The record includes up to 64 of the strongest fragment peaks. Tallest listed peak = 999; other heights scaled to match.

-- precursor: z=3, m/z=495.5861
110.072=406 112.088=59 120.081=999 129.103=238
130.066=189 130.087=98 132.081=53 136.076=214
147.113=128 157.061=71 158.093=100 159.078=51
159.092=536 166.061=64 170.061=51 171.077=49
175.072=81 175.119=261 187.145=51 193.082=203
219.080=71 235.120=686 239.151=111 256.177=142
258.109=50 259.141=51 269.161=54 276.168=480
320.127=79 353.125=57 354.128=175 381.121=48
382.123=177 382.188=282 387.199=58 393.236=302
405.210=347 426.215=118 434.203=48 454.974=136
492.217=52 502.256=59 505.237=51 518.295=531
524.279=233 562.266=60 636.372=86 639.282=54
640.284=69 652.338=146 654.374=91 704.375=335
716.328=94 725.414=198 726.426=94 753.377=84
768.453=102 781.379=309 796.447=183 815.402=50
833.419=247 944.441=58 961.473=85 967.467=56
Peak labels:
y1 175.12
y2 276.17
y3 405.21
y4 518.30
y5 704.38
y6 833.42
y7 961.47
b2 256.18
b3 393.24
b4 524.28
b5 652.34
b6 781.38
b7 967.47
y1-NH3 158.09
y2-NH3 259.14
y3-H2O 387.20
y6-H2O 815.40
y7-NH3 944.44
b2-NH3 239.15
b6-H2O 2+ 382.19
int QE 258.11
imm H 110.07
imm R-NH3 112.09
imm W 159.09
Suggested sequence: VRHMQEWLETR
P(correct): 99%
Mods: none; Error: +0.7 ppm; Share of listed intensity explained: 49%; Protein: Acylphosphatase-1 (ACYP1, P07311); Species: Homo sapiens; Precursor neutral mass: 1483.736 Da

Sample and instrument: The sample was taken from Homo sapiens. The sample: strain: HEK293T; material: cells; method: Q Exactive, data-dependent MS/MS. Digestion was done with trypsin. Tandem mass spectra were obtained by HCD.